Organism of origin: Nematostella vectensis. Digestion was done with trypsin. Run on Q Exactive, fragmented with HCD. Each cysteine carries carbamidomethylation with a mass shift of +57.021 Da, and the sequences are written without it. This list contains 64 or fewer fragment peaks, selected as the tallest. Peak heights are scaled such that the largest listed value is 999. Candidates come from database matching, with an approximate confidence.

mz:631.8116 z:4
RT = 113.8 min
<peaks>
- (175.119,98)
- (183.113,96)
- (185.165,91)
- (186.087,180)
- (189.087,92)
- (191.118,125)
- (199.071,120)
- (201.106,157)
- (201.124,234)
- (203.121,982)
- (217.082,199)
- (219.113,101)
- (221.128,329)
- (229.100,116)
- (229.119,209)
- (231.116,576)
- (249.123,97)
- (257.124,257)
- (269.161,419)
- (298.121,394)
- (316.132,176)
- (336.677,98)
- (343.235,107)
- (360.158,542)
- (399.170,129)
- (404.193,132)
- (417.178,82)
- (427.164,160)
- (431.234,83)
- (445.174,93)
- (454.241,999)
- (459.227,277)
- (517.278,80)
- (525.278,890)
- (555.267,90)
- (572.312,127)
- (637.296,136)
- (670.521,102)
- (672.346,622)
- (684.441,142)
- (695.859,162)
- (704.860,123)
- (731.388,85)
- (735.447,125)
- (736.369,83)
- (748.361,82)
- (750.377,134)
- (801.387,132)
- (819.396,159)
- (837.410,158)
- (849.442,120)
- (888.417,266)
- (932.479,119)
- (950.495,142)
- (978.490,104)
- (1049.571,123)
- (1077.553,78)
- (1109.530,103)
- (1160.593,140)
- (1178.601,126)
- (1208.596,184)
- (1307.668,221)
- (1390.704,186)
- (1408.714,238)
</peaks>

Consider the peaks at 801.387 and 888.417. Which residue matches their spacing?
The distance between the peaks is 87.030, which fits the residue mass of serine (S), 87.032.

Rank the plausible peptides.
MVEVLAEEAHVVTPMSEFAGQIH (0.99)

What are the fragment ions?
mz,ion
183.113,int(VT-18)
186.087,int(GQ)
189.087,int(SE-28)
199.071,int(SE-18)
201.106,int(PM-28)
201.124,int(VT)
203.121,a2
217.082,int(SE)
219.113,y4-17^2
229.100,int(PM)
229.119,int(VE)
231.116,b2
257.124,int(AGQ)
269.161,y2
298.121,int(PMS-18)
316.132,int(PMS)
336.677,y6^2
360.158,b3
404.193,int(FAGQ)
417.178,int(TPMS)
431.234,a4
445.174,int(PMSE)
454.241,y4
459.227,b4
525.278,y5
555.267,b10^2
572.312,b5
672.346,y6
695.859,b13-18^2
704.860,b13^2
801.387,y7
888.417,y8
1109.530,b10
1208.596,b11
1307.668,b12
1390.704,b13-18
1408.714,b13

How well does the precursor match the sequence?
The error is +1.4 ppm, given a calculated m/z of 631.8107.

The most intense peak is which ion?
Peak m/z 454.241 -> y4: the last 4 residues (GQIH), charge 1+.

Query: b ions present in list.
b2, b3, b4, b5, b10, b11, b12 and b13.